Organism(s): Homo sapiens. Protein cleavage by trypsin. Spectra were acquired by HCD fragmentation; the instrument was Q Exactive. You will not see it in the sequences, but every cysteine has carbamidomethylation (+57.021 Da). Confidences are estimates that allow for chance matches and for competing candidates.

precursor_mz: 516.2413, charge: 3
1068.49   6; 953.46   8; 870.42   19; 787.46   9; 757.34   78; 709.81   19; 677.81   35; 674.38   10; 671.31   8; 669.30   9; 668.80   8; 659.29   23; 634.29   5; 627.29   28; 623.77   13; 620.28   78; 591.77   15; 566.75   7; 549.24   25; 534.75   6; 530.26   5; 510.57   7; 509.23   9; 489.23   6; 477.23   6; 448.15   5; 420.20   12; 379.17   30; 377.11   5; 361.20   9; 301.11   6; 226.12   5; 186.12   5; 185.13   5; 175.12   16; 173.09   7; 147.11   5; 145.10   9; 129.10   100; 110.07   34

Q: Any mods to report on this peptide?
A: Yes, the following: oxidation on M6.

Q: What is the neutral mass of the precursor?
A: With 1.00728 as the proton mass, (m/z − 1.00728) × 3 = 1545.702 Da.

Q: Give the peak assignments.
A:
* 175.12 = y1 +R
* 420.20 = y3 +NM
* 549.24 = y4 +E
* 620.28 = y5 +A
* 757.34 = y6 +H
* 379.17 = y6 2+
* 870.42 = y7 +I
* 509.23 = y8 2+ +M(+15.99)
* 566.75 = y9 2+ +D
* 623.77 = y10 2+ +N
* 659.29 = y11 2+ +A
* 709.81 = y12 2+ +T
* 530.26 = b5
* 953.46 = y8-CH4SO
* 477.23 = y8-CH4SO 2+
* 1068.49 = y9-CH4SO
* 534.75 = y9-CH4SO 2+
* 591.77 = y10-CH4SO 2+
* 627.29 = y11-CH4SO 2+
* 677.81 = y12-CH4SO 2+
* 510.57 = p-NH3 3+
* 145.10 = int(TA-CO)
* 173.09 = int(TA)
* 301.11 = int(AND)
* 377.11 = int(NDM(+15.99))
* 448.15 = int(ANDM(+15.99))
* 110.07 = imm. H

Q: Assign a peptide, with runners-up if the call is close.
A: KTANDM(+15.99)IHAENMR
Certainty: confident

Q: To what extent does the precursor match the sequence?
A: The theoretical m/z is 516.2415, which gives an error of -0.5 ppm.

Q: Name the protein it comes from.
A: Moesin (MSN, P26038), residues 538 to 550.

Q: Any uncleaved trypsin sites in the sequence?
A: Total missed: 1 (after K1).

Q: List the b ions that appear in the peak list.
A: b5.